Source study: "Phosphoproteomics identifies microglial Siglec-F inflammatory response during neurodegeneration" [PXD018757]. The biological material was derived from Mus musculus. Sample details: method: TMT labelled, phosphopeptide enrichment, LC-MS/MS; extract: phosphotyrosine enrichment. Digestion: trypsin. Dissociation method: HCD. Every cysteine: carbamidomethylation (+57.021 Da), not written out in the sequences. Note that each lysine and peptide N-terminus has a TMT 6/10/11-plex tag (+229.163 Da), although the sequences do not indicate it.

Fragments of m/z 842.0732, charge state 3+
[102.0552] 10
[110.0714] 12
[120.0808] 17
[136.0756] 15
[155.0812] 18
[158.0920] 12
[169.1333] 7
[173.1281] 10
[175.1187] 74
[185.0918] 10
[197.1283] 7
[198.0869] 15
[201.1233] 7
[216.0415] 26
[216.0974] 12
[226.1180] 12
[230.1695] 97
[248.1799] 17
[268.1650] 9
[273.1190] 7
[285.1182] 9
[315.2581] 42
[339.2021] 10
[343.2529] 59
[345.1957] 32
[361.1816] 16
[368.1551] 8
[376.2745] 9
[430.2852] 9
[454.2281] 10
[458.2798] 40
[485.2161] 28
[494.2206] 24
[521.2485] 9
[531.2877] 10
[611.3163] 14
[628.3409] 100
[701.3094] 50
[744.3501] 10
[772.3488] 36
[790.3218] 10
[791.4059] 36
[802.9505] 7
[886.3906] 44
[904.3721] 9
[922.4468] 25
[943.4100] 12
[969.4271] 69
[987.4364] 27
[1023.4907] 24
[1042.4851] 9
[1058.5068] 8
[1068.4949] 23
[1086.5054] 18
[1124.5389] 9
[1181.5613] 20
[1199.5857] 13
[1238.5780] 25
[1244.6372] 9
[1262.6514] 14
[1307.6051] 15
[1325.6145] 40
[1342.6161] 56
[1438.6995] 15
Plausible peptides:
1) DLY[Phospho]ANTVLSGGTTMYPGIADR (50%)
2) DLY[Phospho]ANTVLSGGTTMYPGLADR (50%)
Measured neutral mass: 2523.198 Da
Fragment annotation, assuming the first:
immonium Y: 136.08
PG internal: 155.08
y1-NH3+: 158.09
TV-CO internal: 173.13
y1+: 175.12
NT-H2O internal: 198.09
TV internal: 201.12
immonium Y(ph): 216.04
NT internal: 216.10
intact tag: 230.17
PGI internal: 268.17
y2-NH3+: 273.12
PGIA internal: 339.20
b1+: 345.20
y3+: 361.18
a2+: 430.29
PGIAD internal: 454.23
b2+: 458.28
y5+: 531.29
y6-NH3+: 611.32
y6+: 628.34
b3+: 701.31
a4+: 744.35
b4+: 772.35
y7+: 791.41
b5+: 886.39
y8+: 922.45
b6-H2O+: 969.43
b6+: 987.44
y9+: 1023.49
a7+: 1058.51
b7-H2O+: 1068.49
b7+: 1086.51
y10+: 1124.54
y11+: 1181.56
b8+: 1199.59
y12+: 1238.58
y13-H2O+: 1307.61
y13+: 1325.61
y14+: 1438.70